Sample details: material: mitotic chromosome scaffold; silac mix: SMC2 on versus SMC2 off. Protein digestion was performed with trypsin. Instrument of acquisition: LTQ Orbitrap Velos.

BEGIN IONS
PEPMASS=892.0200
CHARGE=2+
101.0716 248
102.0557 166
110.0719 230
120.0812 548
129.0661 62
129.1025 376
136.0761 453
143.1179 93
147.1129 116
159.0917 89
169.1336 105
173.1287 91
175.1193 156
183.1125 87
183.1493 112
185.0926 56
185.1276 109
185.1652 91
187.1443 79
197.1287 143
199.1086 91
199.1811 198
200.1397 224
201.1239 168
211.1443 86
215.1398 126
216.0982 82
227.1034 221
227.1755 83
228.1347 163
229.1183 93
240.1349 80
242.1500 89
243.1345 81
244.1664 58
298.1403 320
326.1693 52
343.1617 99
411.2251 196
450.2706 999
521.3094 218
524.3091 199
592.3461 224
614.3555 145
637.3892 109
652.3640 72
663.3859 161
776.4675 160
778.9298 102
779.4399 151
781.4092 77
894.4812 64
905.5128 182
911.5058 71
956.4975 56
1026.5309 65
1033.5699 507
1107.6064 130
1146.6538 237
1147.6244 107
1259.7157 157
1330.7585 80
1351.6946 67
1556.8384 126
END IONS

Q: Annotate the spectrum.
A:
101.0716: immonium Q
102.0557: immonium E
185.1276: y1
199.1811: a2
227.1755: b2
240.1349: internal-AAP
298.1403: internal-PEA
411.2251: internal-LPEA
450.2706: y4
521.3094: y5
524.3091: b5
592.3461: y6
637.3892: b6
652.3640: internal-PEALLQ
663.3859: y7
776.4675: y8
778.9298: y15++
905.5128: y9
1033.5699: y10
1146.6538: y11
1330.7585: y13

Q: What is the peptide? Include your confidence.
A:
#1 LLPEALLQELAAAPPAR(+10) (0.99)

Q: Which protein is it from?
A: Nucleolar protein 7 (NOL7, A0A8V0Y1T2), residues 79 to 95.